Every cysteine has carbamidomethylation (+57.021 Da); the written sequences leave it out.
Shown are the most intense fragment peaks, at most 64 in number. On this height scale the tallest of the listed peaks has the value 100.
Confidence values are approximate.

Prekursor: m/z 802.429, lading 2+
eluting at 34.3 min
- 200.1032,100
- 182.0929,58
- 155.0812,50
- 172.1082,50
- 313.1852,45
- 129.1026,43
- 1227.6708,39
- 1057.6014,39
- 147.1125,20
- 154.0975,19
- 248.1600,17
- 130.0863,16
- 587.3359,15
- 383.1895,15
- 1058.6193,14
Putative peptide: QAISM[Oxidation]SINRPEITK
Estimated confidence: 90%
Modified residues: oxidation on M5
Calculated monoisotopic mass: 1602.8399 Da
Residues whose order the peaks leave open: Q1-A2, S4-M5, S6-R9, P10-I12
Labelled peaks: 147.11 [y1]; 248.16 [y2]; 587.34 [y5]; 1057.60 [y9]; 200.10 [b2]; 313.19 [b3]; 129.10 [y1-H2O]; 130.09 [y1-NH3]; 1227.67 [y11-CH4SO]; 182.09 [b2-H2O]; 383.19 [b4-NH3]; 172.11 [a2]

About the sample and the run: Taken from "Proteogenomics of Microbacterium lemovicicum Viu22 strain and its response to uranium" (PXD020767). The analysed material came from Microbacterium sp. LEw-1055. Protease used: trypsin. Which instrument? Q Exactive HF.